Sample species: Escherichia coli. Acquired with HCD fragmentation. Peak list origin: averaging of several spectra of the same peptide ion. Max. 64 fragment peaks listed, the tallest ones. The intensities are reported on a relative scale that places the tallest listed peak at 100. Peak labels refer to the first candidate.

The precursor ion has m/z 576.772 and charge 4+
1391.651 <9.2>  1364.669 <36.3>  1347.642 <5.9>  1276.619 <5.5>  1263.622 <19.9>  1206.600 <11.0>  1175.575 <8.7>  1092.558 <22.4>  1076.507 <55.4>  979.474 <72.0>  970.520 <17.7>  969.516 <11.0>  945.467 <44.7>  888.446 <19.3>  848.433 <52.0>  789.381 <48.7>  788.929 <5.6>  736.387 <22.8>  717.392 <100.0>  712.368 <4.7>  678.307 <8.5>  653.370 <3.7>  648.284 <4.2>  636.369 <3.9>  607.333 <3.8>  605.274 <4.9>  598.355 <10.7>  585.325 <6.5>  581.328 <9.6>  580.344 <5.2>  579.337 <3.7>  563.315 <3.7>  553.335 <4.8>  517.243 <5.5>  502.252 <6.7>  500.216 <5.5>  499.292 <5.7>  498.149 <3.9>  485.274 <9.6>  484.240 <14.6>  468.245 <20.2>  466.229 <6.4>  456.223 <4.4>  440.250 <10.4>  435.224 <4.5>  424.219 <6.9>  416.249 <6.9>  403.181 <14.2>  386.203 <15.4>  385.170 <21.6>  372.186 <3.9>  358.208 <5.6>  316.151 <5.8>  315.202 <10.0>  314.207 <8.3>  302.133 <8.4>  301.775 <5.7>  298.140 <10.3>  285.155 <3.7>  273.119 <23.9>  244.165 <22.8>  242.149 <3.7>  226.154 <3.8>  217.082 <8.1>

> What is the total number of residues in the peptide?
Number of residues: 20.

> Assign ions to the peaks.
y2-H2O+ 226.15 | y2+ 244.17 | int GNL 285.16 | y3+ 315.20 | y4+ 416.25 | y5+ 563.32 | b5+ 648.28 | y7+ 717.39 | y8+ 848.43 | y9+ 979.47 | y10+ 1092.56 | y11+ 1206.60 | y12+ 1263.62

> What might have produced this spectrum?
{"VPQS(+79.97)RVIT(+79.97)GNLMMPGFTAPK": 0.99}

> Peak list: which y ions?
y2, y3, y4, y5, y7, y8, y9, y10, y11 and y12.

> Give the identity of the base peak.
m/z 717.392 is labelled y7+, which refers to the last 7 residues (PGFTAPK), charge 1+.